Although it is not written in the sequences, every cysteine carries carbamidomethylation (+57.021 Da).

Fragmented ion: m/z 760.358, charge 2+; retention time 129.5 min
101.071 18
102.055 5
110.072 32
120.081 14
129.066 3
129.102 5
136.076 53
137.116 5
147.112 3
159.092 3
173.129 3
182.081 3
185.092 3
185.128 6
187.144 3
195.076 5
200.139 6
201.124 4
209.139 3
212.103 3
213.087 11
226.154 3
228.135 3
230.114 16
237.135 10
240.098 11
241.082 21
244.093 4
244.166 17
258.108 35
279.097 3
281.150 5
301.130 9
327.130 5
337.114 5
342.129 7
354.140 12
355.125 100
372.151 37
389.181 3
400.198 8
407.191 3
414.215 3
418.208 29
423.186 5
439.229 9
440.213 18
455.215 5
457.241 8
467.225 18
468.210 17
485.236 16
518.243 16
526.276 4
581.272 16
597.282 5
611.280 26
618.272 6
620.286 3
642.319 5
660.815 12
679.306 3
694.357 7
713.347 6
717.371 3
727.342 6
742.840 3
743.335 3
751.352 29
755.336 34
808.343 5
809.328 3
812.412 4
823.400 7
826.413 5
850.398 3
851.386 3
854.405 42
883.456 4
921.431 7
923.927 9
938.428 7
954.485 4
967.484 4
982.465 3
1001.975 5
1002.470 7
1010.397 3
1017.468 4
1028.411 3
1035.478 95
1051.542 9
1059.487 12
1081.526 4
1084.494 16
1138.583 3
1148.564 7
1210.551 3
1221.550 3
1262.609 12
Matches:
  QENLPDEIYHVY	99%
Share of listed intensity explained: 75%; Backbone bonds with an ion: 10 of 11; From protein: N-terminal Xaa-Pro-Lys N-methyltransferase 1 (NTMT1, Q9BV86); Residues: 207-218; Taxon: Homo sapiens; Order taken from the database: Q1-E2
Peak assignments:
mz,ion
101.071,a1
102.055,imm(E)
110.072,imm(H)
136.076,imm(Y)
182.081,y1
185.092,internal PD-CO
200.139,internal NL-CO
209.139,internal HV-CO
213.087,internal PD
228.135,internal NL
230.114,a2
237.135,internal HV
240.098,b2-H2O
241.082,b2-NH3
244.093,internal EN
258.108,b2
281.150,y2
301.130,internal YH
342.129,internal PDE
354.140,b3-H2O
355.125,b3-NH3
372.151,b3
400.198,y3-H2O
414.215,internal IYH
418.208,y3
440.213,internal NLPD
455.215,internal LPDE
457.241,a4
467.225,b4-H2O
468.210,b4-NH3
485.236,b4
518.243,y8++
581.272,y4
611.280,b10-H2O++
620.286,b10++
660.815,b11-H2O++
679.306,b6-H2O
694.357,y5
751.352,prec-H2O++
755.336,internal PDEIYH
808.343,b7-H2O
809.328,b7-NH3
823.400,y6
921.431,b8-H2O
938.428,y7
1017.468,y8-H2O
1035.478,y8
1084.494,b9-H2O
1148.564,y9
1221.550,b10-H2O
1262.609,y10

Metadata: The origin of the sample is Homo sapiens. How were the ions fragmented? By HCD.